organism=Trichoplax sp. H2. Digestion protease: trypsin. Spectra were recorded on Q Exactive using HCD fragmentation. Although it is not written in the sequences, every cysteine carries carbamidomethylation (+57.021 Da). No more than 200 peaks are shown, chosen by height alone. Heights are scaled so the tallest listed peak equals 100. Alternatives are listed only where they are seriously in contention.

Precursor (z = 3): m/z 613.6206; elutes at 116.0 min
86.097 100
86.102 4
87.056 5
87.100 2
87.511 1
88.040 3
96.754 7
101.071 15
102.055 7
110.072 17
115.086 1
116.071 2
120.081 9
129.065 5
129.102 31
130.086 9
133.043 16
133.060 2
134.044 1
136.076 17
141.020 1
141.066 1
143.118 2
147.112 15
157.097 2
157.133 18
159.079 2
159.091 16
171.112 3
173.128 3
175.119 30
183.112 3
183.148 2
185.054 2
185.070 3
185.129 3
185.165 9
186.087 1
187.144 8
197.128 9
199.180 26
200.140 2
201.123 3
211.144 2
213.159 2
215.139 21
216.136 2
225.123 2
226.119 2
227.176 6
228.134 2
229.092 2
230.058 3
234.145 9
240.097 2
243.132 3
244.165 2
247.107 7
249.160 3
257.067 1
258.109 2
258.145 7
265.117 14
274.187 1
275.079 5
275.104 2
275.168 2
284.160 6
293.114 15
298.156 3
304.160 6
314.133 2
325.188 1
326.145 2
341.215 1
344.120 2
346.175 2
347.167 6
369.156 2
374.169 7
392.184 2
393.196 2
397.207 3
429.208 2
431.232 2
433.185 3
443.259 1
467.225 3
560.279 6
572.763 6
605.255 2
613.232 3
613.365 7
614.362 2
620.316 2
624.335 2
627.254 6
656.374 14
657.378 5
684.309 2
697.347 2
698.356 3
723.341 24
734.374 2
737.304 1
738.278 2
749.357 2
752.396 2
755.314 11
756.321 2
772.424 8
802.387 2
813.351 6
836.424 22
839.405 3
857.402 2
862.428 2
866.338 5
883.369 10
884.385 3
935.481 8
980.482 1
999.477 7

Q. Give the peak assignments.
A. 86.097 (immonium L/I); 175.119 (y_1); 215.139 (a_2); 136.076 (immonium Y); 159.091 (immonium W); 133.043 (immonium C(cam)); 101.071 (immonium Q); 755.314 (y_5); 883.369 (y_6); 102.055 (a_1); 304.160 (y_2); 627.254 (y_4); 866.338 (y_6-NH3); 243.132 (b_2); 467.225 (y_3); 433.185 (y_6-H2O++); 88.040 (immonium D); 839.405 (b_7-H2O); 392.184 (b_6-NH3++); 314.133 (y_4++); 225.123 (b_2-H2O); 87.100 (immonium L/I 13C); 429.208 (b_3); 756.321 (y_5 13C); 738.278 (y_5-NH3); 369.156 (y_5-H2O++); 857.402 (b_7); 737.304 (y_5-H2O)

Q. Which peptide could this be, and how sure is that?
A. ELWKDQGVQQCYER, probability 99%

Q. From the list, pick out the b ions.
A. b2, b3 and b7.

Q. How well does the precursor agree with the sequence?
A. The m/z calculates to 613.6212, so the error is -1.0 ppm.

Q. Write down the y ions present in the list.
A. y1, y2, y3, y4, y5 and y6.

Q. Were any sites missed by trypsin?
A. missed=1; after K4.